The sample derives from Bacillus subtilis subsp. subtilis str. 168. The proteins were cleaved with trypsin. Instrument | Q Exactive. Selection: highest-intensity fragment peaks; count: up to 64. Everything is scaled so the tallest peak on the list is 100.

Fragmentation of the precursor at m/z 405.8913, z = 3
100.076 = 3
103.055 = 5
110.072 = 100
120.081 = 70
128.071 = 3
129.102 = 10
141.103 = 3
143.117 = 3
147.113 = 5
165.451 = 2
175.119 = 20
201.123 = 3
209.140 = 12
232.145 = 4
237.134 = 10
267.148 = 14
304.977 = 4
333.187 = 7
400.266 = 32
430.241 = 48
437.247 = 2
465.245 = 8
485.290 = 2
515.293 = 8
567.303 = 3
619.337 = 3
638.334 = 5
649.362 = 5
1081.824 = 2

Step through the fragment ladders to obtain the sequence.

Converting the precursor at m/z 405.8913 (3+) to neutral mass gives 1214.652 Da.

The y series goes from the C-terminus, and its starting value is water plus a proton (19.018):
y1 175.119: +156.101 = R
y2 232.145: +57.026 = G
y3 333.187: +101.042 = T
y4 430.241: +97.054 = P
y5 567.303: +137.062 = H
y6 638.334: +71.031 = A
Spacing between the final y ion and MH+: 577.33 = an unread stretch

With a proton (1.007) as the starting point, the b ladder from the N-terminus reads:
b2 237.134: +236.127 = a gap consistent with H + V
b4 465.245: +228.111 = a gap consistent with D + L/I, or E + V, or M + P
b6 649.362: +184.117 = a gap consistent with A + L/I

From b 465.245, y 638.334 and the neutral mass: 113.09 = L/I

The steps fix [236.127][228.111]LAHPTGR, where a mass stands for residues that they leave open. L stands for leucine or isoleucine, which have the same mass.

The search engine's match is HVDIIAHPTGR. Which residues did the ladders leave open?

236.127 Da is HV, whose residues add up to 236.127.
228.111 Da is DI, whose residues add up to 228.111.
The whole peptide comes to 1214.652 Da, against 1214.652 measured.

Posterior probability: 0.99
Peak assignments: y1 +R (175.119); y2 +G (232.145); y3 +T (333.187); y4 +P (430.241); y5 +H (567.303); y6 +A (638.334); b2 +HV (237.134); b4 +DI (465.245); b6 +IA (649.362); a2 (209.140); a4 (437.247); imm. H (110.072)